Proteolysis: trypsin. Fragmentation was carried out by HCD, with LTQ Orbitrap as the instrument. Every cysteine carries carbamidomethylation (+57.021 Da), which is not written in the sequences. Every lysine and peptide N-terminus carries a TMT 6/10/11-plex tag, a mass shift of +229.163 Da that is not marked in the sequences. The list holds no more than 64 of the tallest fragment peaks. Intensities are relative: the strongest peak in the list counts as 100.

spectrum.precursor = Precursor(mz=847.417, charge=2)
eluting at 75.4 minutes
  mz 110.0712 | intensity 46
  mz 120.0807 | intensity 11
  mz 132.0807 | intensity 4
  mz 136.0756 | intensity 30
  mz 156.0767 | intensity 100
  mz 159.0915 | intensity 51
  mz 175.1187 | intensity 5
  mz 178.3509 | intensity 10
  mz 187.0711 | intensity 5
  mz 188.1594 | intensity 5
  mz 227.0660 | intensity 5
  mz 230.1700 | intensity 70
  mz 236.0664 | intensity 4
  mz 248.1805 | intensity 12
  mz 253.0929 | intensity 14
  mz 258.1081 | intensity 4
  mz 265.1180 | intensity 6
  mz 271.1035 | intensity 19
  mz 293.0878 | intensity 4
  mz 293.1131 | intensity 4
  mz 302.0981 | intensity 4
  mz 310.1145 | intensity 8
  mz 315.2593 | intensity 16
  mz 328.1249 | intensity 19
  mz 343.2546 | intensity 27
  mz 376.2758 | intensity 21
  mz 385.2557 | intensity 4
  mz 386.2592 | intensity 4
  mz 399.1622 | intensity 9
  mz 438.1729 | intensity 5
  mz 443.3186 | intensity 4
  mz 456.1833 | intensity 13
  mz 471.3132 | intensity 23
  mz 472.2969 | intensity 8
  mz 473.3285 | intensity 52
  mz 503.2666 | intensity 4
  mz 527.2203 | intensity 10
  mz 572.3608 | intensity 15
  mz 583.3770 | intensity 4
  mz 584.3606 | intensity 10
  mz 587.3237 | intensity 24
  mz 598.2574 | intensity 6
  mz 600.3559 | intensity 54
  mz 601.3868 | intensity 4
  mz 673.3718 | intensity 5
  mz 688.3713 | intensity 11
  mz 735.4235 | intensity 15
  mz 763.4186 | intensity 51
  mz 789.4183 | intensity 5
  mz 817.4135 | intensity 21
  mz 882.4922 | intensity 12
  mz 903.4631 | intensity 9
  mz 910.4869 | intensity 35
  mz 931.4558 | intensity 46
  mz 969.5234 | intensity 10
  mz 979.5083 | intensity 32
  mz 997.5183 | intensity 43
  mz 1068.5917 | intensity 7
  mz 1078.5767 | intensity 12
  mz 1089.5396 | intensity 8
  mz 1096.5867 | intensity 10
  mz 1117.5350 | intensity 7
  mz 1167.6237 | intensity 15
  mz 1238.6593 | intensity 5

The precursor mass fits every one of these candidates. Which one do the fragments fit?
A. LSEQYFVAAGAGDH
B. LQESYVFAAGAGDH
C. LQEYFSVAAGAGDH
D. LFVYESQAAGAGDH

It's C: LQEYFSVAAGAGDH. Matching b and y ions: 12 for A, 13 for B, 16 for C and 11 for D.

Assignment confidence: 0.90
Assigned peaks: 156.0767 is y1 +H | 271.1035 is y2 +D | 328.1249 is y3 +G | 399.1622 is y4 +A | 456.1833 is y5 +G | 527.2203 is y6 +A | 598.2574 is y7 +A | 343.2546 is b1 +L | 471.3132 is b2 +Q | 600.3559 is b3 +E | 763.4186 is b4 +Y | 910.4869 is b5 +F | 997.5183 is b6 +S | 1096.5867 is b7 +V | 1167.6237 is b8 +A | 1238.6593 is b9 +A | 253.0929 is y2-18 | 310.1145 is y3-18 | 438.1729 is y5-18 | 979.5083 is b6-18 | 1078.5767 is b7-18 | 315.2593 is a1 | 443.3186 is a2 | 572.3608 is a3 | 735.4235 is a4 | 882.4922 is a5 | 969.5234 is a6 | 1068.5917 is a7 | 258.1081 is internal QE | 265.1180 is internal EY-28 | 293.1131 is internal EY | 110.0712 is immonium H | 120.0807 is immonium F | 136.0756 is immonium Y | 230.1700 is cleaved tag